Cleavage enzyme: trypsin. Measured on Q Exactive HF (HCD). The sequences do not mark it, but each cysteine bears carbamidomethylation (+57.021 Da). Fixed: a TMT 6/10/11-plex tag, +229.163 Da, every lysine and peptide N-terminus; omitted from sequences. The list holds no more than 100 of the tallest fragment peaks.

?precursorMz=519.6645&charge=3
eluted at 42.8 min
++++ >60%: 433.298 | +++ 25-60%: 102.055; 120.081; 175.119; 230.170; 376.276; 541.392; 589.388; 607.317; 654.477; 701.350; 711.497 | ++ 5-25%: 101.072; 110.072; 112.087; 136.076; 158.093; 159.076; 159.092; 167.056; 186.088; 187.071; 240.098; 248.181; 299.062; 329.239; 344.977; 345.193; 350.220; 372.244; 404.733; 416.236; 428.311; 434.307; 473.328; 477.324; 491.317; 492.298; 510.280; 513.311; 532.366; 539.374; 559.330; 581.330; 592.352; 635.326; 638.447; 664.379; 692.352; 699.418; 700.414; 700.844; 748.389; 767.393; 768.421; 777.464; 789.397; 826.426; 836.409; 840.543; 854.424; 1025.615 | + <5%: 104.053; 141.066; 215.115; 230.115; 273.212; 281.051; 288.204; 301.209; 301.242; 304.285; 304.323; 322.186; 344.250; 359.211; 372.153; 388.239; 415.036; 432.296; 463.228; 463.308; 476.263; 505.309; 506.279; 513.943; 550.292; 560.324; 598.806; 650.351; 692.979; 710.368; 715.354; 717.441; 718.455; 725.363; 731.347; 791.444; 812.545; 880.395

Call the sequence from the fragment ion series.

The 3+ precursor ion, m/z 519.6645, has neutral mass 1555.972 Da.

Reading the y ions from the C-terminus, with water plus a proton (19.018) as the start:
y1 376.276: +357.258 = K(+229.16)
y2 433.298: +57.022 = G
y3 532.366: +99.068 = V
y4 589.388: +57.022 = G
y5 717.441: +128.053 = Q
From the last y ion up to MH+: 839.54 = a stretch of undetermined residues

Series: b; read from: N-terminus; start: a proton (1.007):
b1 329.239: +328.232 = V with the terminal +229.16
b2 428.311: +99.072 = V
b3 541.392: +113.081 = L/I
b4 654.477: +113.085 = L/I
b5 711.497: +57.020 = G
b6 840.543: +129.046 = E
b8 1025.615: +185.072 = tentatively A + N, or G + Q, order unknown
Delta (MH+ - H2O - last b): 513.35 = tentatively K(+229.16) + R, order unknown

It matches VVLIGEQGVGK, which is 1555.970 Da by calculation. These steps cannot tell L from I.

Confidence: 99%
Fragment annotation:
ion	m/z
Imm-Q	101.072
Imm-E	102.055
whole tag	230.170
a1	301.242
b1	329.239
int GEQG	372.153
y1	376.276
b2	428.311
y2	433.298
y3	532.366
b3	541.392
y4	589.388
b4	654.477
y5-NH3	700.414
b5	711.497
y5	717.441
a6	812.545
b6	840.543
b8	1025.615